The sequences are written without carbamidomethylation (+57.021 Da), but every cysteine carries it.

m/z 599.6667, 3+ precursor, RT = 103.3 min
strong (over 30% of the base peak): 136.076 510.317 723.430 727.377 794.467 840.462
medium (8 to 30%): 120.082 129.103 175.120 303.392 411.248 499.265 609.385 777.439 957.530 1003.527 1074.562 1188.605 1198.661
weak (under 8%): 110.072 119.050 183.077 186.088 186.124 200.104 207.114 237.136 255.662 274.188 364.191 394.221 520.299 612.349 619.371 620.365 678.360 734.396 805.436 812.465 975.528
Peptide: LRNDLDLYANVVHVR
Confidence: 0.99
Other contenders: n/a
Theoretical neutral mass: 1795.9693 Da
Precursor mass error: +5.0 ppm
Cleavages seen: 11 of 14
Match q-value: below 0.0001
From protein: Isocitric dehydrogenase subunit beta (Idh3b, Q9VD58)
Species: Drosophila melanogaster
Precursor neutral mass: 1795.978 Da
Order taken from the database: L1-D4
What each peak is: 175.120 y1, 274.188 y2, 411.248 y3, 510.317 y4, 255.662 y4 2+, 609.385 y5, 723.430 y6, 794.467 y7, 957.530 y8, 499.265 b4, 612.349 b5, 727.377 b6, 364.191 b6 2+, 840.462 b7, 1003.527 b8, 1074.562 b9, 1188.605 b10, 394.221 y3-NH3, 777.439 y7-NH3, 812.465 a7, 975.528 a8, 186.088 int AN, 237.136 int VH, 110.072 immonium H, 136.076 immonium Y

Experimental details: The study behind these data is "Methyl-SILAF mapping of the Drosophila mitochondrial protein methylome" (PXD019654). Derived from Drosophila melanogaster. Protease: trypsin. The fragments were produced by HCD.